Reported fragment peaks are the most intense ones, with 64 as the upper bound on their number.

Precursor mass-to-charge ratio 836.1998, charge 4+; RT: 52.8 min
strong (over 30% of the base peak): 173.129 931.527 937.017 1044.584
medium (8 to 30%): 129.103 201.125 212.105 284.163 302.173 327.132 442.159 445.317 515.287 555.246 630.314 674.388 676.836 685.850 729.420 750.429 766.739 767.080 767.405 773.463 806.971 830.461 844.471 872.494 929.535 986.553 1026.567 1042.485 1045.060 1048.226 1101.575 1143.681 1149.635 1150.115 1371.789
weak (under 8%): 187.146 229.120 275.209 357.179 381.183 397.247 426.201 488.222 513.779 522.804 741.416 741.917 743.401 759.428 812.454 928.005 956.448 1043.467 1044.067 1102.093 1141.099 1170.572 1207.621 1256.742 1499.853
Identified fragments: 275.21 = y2 +KK, 445.32 = y4 +GI, 674.39 = y6 +ND, 773.46 = y7 +V, 931.53 = y9 +SA, 522.80 = y10(2+) +L, 1143.68 = y11 +V, 1371.79 = y13 +DL, 1499.85 = y14 +Q, 750.43 = y14(2+), 806.97 = y15(2+) +L, 872.49 = y16(2+) +M, 937.02 = y17(2+) +E, 986.55 = y18(2+) +V, 1044.07 = y19(2+) +D, 766.74 = y21(3+) +PN, 201.13 = b2 +SL, 302.17 = b3 +T, 759.43 = b7, 830.46 = b8 +A, 929.54 = b9 +V, 685.85 = b13(2+), 129.10 = y1-18, 741.92 = y14-17(2+), 928.01 = y17-18(2+), 1141.10 = y21-17(2+), 284.16 = b3-18, 397.25 = b4-18, 741.42 = b7-18, 812.45 = b8-18, 513.78 = b10-18(2+), 676.84 = b13-18(2+), 173.13 = a2, 212.11 = int. PN, 229.12 = int. ID, 327.13 = int. DPN, 357.18 = int. LQD, 426.20 = int. VDPN, 442.16 = int. DPND, 488.22 = int. MLQD, 555.25 = int. PNDVE, 767.08 = y21(3+) isotope
Rank 1: SLTIDKTAVDPNDVEMLQDLVLSAVNDGIKK - almost certain
Mods: none; Formula: C144H245N37O51S; Share of listed intensity explained: 66%; Cleavages seen: 20 of 30; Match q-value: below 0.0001

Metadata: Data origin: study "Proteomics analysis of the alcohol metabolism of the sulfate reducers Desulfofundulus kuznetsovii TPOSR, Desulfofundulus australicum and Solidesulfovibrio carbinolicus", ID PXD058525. The sample: material: cells; genotype: wild type; treatment: electron donor: methanol; dose: 20 mM; medium: sulfate basal medium with cobalt and vitamin B12; time: mid-exponential phase. For digestion, trypsin was used. Fragmentation: HCD; instrument: Orbitrap Exploris 480.